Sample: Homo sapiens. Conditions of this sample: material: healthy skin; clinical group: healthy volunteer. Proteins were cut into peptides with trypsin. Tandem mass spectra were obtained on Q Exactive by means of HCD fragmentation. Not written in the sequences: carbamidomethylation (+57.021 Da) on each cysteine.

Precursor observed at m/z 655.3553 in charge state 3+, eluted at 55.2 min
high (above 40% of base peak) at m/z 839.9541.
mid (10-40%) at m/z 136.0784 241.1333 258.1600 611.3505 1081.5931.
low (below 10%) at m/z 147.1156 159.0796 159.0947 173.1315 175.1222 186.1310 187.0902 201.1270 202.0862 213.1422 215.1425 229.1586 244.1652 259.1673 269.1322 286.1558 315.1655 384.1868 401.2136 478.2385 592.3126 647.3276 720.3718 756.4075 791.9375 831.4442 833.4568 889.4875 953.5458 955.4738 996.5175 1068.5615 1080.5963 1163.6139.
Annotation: 258.1600 [a2], 286.1558 [b2], 384.1868 [y3-NH3], 401.2136 [y3], 611.3505 [y5], 831.4442 [y14-NH3²⁺], 839.9541 [y14²⁺], 889.4875 [y15²⁺], 1163.6139 [y10]
Best match: WVPYRVPNNNLPIPER
Probability: 0.90
Mods: none; Precursor error: +0.6 ppm; Bond coverage: 5 of 15; From protein: Adipocyte enhancer-binding protein 1 (AEBP1, Q8IUX7); Location: 717-732; Organism: Homo sapiens; Observed mass: 1963.044 Da